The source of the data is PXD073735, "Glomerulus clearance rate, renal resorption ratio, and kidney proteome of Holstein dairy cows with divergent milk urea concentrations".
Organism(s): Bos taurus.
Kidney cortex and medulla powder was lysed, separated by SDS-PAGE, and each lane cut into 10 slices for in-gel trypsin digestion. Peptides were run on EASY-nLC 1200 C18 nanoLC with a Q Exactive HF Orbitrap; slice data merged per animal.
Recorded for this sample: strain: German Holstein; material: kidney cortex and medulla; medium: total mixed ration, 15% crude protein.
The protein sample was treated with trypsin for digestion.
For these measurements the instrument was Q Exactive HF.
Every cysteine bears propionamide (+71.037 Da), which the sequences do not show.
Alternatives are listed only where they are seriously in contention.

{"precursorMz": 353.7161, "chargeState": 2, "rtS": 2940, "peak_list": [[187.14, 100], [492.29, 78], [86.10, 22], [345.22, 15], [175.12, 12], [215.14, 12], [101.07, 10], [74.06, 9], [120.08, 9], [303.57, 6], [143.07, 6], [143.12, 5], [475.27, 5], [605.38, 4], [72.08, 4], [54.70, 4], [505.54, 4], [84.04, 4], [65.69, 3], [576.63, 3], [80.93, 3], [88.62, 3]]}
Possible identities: unknown
Precursor neutral mass: 705.418 Da